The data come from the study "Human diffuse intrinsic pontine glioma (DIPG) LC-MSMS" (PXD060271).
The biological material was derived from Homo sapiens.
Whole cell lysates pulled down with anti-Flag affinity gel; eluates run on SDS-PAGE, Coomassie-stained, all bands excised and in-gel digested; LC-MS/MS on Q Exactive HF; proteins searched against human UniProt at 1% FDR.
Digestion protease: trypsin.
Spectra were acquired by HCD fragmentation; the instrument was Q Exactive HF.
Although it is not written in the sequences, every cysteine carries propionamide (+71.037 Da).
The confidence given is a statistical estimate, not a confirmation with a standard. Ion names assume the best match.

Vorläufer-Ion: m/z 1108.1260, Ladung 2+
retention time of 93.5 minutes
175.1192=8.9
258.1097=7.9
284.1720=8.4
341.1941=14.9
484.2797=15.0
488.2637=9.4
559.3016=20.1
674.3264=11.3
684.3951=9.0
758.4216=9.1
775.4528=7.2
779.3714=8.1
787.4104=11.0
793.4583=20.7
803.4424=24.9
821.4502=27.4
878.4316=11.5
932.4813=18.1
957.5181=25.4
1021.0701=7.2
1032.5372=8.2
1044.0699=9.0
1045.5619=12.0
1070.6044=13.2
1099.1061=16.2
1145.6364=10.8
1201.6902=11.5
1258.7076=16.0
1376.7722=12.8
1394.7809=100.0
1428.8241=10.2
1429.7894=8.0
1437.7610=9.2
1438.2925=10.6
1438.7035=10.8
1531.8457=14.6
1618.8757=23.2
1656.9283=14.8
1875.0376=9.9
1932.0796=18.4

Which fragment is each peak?
284.1720 is y2 +HK | 341.1941 is y3 +G | 488.2637 is y4 +F | 559.3016 is y5 +A | 674.3264 is y6 +D | 787.4104 is y7 +L | 957.5181 is y9 +GL | 1070.6044 is y10 +I | 1394.7809 is y13 +PNI | 1531.8457 is y14 +H | 1618.8757 is y15 +S | 484.2797 is b4 | 684.3951 is b6 +LS | 821.4502 is b7 +H | 1032.5372 is b9 +PN | 1145.6364 is b10 +I | 1258.7076 is b11 +I | 1428.8241 is b13 +GL | 1656.9283 is b15 +LD | 1875.0376 is b17 +AF | 1932.0796 is b18 +G | 1376.7722 is y13-H2O | 803.4424 is b7-H2O | 793.4583 is a7 | 1099.1061 is precursor-H2O^2+ | 258.1097 is QE internal

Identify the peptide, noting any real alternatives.
* LLQELSHPNIIGLLDAFGHK (probable)